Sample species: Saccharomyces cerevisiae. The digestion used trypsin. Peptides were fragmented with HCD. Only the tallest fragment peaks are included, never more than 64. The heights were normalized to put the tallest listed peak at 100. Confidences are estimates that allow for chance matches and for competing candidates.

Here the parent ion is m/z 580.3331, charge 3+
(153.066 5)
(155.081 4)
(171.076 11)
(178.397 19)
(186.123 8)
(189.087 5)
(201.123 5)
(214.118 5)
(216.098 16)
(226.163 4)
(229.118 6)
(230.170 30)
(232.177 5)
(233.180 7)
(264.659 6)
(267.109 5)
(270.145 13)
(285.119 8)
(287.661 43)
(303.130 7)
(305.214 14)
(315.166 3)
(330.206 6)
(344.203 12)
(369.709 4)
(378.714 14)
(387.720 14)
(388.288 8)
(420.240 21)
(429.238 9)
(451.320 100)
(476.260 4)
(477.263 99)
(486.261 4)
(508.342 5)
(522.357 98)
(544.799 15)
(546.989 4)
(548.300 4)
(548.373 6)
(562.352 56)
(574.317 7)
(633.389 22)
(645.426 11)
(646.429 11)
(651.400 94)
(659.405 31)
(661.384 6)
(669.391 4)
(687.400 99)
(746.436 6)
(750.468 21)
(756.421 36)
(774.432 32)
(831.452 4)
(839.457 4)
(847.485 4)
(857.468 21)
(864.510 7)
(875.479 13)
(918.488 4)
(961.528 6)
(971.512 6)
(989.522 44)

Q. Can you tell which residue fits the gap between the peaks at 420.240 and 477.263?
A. That is a gap of 57.023, so it matches glycine (G) (residue mass 57.021).

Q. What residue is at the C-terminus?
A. The residue is lysine (K).

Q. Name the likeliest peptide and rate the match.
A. {"(tmtpro)-DGPLSTNVEAK(tmtpro)": "99%"}

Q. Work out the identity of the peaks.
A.
  451.320 y1
  226.163 y1++
  522.357 y2
  651.400 y3
  750.468 y4
  864.510 y5
  420.240 b1
  477.263 b2
  574.317 b3
  687.400 b4
  774.432 b5
  875.479 b6
  989.522 b7
  633.389 y3-H2O
  847.485 y5-NH3
  669.391 b4-H2O
  756.421 b5-H2O
  857.468 b6-H2O
  971.512 b7-H2O
  659.405 a4
  746.436 a5
  961.528 a7
  155.081 internal-GP
  171.076 internal-ST-H2O
  186.123 internal-NV-CO
  189.087 internal-ST
  201.123 internal-LS
  214.118 internal-NV
  216.098 internal-TN
  229.118 internal-VE
  285.119 internal-STN-H2O
  303.130 internal-STN
  315.166 internal-TNV
  305.214 whole tag

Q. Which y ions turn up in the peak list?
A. y1, y2, y3, y4 and y5.

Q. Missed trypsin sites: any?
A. No site was missed.

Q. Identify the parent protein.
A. Non-selective voltage-gated ion channel 1 (POR1, P04840), residues 51 to 61.